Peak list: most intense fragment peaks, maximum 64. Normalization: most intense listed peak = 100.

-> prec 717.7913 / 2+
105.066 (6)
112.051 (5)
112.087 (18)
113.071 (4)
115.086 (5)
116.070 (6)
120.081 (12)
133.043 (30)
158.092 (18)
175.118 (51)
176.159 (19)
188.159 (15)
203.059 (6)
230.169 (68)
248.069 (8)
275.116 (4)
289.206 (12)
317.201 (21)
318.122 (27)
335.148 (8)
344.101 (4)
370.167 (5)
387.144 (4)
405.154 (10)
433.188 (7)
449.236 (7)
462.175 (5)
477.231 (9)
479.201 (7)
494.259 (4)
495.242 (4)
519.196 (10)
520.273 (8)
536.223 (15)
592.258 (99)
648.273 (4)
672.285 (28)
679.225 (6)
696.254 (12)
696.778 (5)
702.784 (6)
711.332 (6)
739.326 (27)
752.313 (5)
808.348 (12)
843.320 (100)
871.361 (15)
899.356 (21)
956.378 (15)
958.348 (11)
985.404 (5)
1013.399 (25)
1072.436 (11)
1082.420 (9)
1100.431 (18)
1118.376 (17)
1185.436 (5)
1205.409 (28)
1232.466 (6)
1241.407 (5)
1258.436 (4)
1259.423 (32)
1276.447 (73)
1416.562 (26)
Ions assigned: 112.09 is Imm-R-17; 120.08 is Imm-F; 133.04 is Imm-C(cam); 158.09 is y1-17; 175.12 is y1; 230.17 is tag ion; 248.07 is int SC[Carbamidomethyl]; 289.21 is a1; 317.20 is b1; 318.12 is y2-17; 335.15 is y2; 405.15 is y3-17; 449.24 is a2; 462.18 is y4-17; 477.23 is b2; 479.20 is y4; 519.20 is y5-17; 536.22 is y5; 592.26 is b3; 679.23 is y6-17; 696.25 is y6; 711.33 is a4; 739.33 is b4; 843.32 is y7; 871.36 is a5; 899.36 is b5; 956.38 is b6; 958.35 is y8; 985.40 is a7; 1013.40 is b7; 1072.44 is a8; 1082.42 is b8-18; 1100.43 is b8; 1118.38 is y9
Best candidate: [TMT6plex]-SC[Carbamidomethyl]DFC[Carbamidomethyl]GGSC[Carbamidomethyl]R
Reliability: very high, 99%
Calculated monoisotopic mass: 1433.5689 Da
Error: -0.6 ppm
Explained intensity: 68%
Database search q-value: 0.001
Source protein: ShKT domain-containing protein (NEMVEDRAFT_v1g204952, A7S0M3)
Protein's organism: Nematostella vectensis
Neutral mass: 1433.568 Da
Stretches of unproven order: none

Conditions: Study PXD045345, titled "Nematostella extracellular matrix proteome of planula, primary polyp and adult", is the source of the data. Source species: Nematostella vectensis. Experimental condition: material: decellularized mesoglea (extracellular matrix). The sample was digested using trypsin. MS instrument: Q Exactive.